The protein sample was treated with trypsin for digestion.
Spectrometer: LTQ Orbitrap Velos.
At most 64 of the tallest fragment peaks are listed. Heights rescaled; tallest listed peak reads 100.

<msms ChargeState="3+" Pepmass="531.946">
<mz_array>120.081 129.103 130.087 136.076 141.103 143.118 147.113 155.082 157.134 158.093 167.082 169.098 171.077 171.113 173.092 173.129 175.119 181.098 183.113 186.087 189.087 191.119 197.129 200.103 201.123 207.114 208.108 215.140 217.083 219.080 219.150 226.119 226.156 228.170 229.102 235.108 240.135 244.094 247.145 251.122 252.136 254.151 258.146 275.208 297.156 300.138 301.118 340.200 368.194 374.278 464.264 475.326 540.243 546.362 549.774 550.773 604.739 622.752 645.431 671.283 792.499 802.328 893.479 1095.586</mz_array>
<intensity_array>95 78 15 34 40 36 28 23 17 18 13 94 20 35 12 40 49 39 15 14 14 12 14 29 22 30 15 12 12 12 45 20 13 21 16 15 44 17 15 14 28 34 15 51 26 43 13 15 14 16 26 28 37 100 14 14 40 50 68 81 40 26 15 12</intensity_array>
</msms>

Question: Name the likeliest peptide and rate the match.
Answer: {"MPAAGAGDMFVATVKK": 0.99}

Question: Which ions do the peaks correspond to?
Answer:
Imm-F 120.081
y(1)-H2O+ 129.103
y(1)-NH3+ 130.087
y(1)+ 147.113
int(GAG) 186.087
int(AAG) 200.103
b(2)+ 229.102
int(PAA) 240.135
int(AGD) 244.094
y(2)+ 275.208
int(PAAG) 297.156
b(3)+ 300.138
int(PAAGA) 368.194
y(3)+ 374.278
y(4)+ 475.326
y(5)+ 546.362
y(6)+ 645.431
b(8)+ 671.283
y(7)+ 792.499
b(9)+ 802.328
y(10)+ 1095.586

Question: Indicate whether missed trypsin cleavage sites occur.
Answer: The enzyme failed to cut after K15, giving a count of 1.

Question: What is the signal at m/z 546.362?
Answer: Identity of m/z 546.362: y(5)+ - the last 5 residues (ATVKK), charge 1+.

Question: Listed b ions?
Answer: b2, b3, b8 and b9.

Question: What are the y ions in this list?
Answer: y1, y2, y3, y4, y5, y6, y7 and y10.